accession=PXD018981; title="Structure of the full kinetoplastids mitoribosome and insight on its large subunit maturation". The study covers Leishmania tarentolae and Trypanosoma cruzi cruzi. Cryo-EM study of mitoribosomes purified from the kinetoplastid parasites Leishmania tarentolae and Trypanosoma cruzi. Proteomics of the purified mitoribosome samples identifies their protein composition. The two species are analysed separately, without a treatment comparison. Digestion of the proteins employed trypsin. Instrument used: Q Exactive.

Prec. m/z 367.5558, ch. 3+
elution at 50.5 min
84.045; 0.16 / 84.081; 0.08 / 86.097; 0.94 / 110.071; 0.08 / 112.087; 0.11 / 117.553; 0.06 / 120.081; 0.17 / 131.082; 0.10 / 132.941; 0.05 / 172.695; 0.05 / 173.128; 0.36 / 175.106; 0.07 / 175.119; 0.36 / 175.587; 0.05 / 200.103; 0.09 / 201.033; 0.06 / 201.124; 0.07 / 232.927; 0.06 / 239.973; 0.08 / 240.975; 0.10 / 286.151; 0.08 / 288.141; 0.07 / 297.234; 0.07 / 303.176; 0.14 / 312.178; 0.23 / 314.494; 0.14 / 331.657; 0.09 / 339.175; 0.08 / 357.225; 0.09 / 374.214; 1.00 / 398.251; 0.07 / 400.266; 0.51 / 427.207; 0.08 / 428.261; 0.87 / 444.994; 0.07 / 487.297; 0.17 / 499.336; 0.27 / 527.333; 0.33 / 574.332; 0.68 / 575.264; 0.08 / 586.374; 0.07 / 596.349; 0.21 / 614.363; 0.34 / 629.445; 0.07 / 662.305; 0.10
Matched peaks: 175.119 (y1), 303.176 (y2), 374.214 (y3), 487.297 (y4), 574.332 (y5), 357.225 (b3), 428.261 (b4), 527.333 (b5), 614.363 (b6), 286.151 (y2-NH3), 596.349 (b6-H2O), 400.266 (a4), 499.336 (a5), 173.128 (int LS-CO), 200.103 (int AQ), 201.124 (int LS), 84.045 (Imm-Q-NH3), 86.097 (Imm-L/I), 112.087 (Imm-R-NH3)
Sequence: RLSAVSIAQR
Confidence: 99%
Formula: C46H85N17O14
Calculated mass: 1099.6462 Da
Mass error: -0.6 ppm
Explained intensity: 75%
Backbone bonds with an ion: 7 of 9
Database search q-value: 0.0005
Stretches of unproven order: R1-S3